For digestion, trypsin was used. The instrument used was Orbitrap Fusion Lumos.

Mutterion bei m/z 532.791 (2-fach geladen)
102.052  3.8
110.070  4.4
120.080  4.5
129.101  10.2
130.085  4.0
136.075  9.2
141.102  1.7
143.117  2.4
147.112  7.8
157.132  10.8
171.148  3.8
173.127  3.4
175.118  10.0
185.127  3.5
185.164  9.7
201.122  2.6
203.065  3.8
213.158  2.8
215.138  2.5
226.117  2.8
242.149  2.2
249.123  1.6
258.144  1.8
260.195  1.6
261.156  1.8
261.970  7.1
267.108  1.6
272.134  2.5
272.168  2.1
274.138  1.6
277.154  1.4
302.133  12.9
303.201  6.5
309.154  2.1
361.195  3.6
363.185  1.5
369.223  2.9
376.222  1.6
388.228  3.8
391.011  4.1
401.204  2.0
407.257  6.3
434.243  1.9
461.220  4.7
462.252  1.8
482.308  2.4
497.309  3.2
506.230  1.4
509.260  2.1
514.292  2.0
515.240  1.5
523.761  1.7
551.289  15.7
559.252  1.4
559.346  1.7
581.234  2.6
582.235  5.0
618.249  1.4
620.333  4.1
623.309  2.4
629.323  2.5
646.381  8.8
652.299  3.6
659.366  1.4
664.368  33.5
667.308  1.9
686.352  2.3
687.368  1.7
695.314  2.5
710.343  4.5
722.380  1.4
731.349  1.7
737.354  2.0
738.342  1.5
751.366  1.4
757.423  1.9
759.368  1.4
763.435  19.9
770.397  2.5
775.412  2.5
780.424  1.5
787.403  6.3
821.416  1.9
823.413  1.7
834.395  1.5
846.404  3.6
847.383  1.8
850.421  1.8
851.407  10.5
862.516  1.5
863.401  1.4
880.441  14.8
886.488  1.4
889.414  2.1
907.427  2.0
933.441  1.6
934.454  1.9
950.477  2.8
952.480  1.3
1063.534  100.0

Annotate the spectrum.
Y immonium: 136.075
y1: 175.118
b2: 203.065
y2-NH3: 272.134
a3: 274.138
b3: 302.133
VLY internal: 376.222
y3: 388.228
b4: 401.204
b5: 514.292
y4: 551.289
y5: 664.368
y6: 763.435
y7: 862.516

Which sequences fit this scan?
SDVVLYVNR
Confidence: confident, 99%